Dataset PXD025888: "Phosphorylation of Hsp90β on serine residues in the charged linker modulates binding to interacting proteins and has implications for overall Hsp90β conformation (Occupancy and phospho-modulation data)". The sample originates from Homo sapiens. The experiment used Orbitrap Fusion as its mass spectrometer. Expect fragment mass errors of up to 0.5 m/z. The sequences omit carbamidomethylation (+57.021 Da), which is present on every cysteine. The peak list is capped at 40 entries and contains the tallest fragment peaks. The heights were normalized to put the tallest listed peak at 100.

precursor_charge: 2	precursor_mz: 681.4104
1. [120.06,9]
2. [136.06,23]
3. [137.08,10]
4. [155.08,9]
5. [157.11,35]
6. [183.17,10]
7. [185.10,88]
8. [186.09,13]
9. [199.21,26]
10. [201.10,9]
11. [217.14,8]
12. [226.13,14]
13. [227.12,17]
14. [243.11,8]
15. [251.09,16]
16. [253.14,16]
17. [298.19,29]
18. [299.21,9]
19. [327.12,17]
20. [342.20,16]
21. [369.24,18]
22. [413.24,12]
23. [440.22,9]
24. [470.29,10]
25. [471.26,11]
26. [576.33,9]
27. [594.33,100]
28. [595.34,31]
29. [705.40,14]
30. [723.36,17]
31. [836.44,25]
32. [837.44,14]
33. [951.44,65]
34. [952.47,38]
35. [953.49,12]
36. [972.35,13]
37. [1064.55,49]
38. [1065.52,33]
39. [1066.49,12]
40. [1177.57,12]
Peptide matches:
- IAILDIEPQTLK[+8.0142]: 0.99
Calculated monoisotopic mass: 1360.8057 Da | Intensity explained: 68% | Backbone bonds with an ion: 8 of 11 | Taxon: Homo sapiens | Order taken from the database: I1-A2, P8-Q9, T10-L11
What each peak is: 155.08 = y1, 157.11 = a2, 185.10 = b2, 251.09 = y2-NH3, 298.19 = b3, 369.24 = y3, 576.33 = y5-H2O, 594.33 = y5, 595.34 = y5 iso1, 705.40 = y6-H2O, 723.36 = y6, 836.44 = y7, 837.44 = y7 iso1, 951.44 = y8, 952.47 = y8 iso1, 1064.55 = y9, 1065.52 = y9 iso1, 1177.57 = y10